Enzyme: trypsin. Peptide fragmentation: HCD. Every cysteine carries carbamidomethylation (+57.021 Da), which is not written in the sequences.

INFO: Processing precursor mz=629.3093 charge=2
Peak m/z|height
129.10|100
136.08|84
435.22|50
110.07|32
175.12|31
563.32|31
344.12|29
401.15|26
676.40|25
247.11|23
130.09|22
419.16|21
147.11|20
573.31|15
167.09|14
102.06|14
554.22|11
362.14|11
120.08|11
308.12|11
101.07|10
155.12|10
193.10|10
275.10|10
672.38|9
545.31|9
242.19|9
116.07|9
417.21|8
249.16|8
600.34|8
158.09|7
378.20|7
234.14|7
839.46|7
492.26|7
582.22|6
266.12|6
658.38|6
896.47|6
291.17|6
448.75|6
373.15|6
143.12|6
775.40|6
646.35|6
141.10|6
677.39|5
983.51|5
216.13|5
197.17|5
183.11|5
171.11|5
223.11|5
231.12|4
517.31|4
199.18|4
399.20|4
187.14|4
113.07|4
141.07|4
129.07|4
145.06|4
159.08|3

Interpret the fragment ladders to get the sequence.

The 2+ precursor ion, m/z 629.3093, has neutral mass 1256.604 Da.

Start at 19.018 (water plus a proton) and follow the y series from the C-terminus:
y1 147.11: +128.09 = K
y2 234.14: +87.03 = S
y3 291.17: +57.03 = G
y4 378.20: +87.03 = S
y5 435.22: +57.02 = G
y6 563.32: +128.10 = K
y7 676.40: +113.08 = L/I
y8 839.46: +163.06 = Y
y10 983.51: +144.05 = a gap consistent with G + S
MH+ exceeds the last y ion by 274.10, corresponding to possibly H + H

b series, reading in from the N-terminus, initial value a proton (1.007):
b2 275.10: +274.09 = a gap consistent with C(+57.02) + N
b3 362.14: +87.04 = S
b4 419.16: +57.02 = G
b5 582.22: +163.06 = Y

Putting the steps together: [gap 274.09]SGYLKGSGSK. This is not a full sequence. L stands for leucine or isoleucine, which have the same mass.

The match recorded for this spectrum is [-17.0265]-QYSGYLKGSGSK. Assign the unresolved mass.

[-17.0265]-QY accounts for the 274.09 gap (calc. 274.095).
The peptide's calculated mass is 1256.604 Da.

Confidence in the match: 99%
Peaks accounted for: 101.07 = Imm-Q; 129.10 = y1-H2O; 130.09 = y1-NH3; 136.08 = Imm-Y; 145.06 = internal SG; 147.11 = y1; 216.13 = y2-H2O; 234.14 = y2; 242.19 = internal LK; 247.11 = a2; 275.10 = b2; 291.17 = y3; 308.12 = internal YSG; 344.12 = b3-H2O; 362.14 = b3; 378.20 = y4; 401.15 = b4-H2O; 417.21 = y5-H2O; 419.16 = b4; 435.22 = y5; 448.75 = y9 2+; 492.26 = y10 2+; 545.31 = y6-H2O; 554.22 = a5; 563.32 = y6; 582.22 = b5; 658.38 = y7-H2O; 676.40 = y7; 839.46 = y8; 983.51 = y10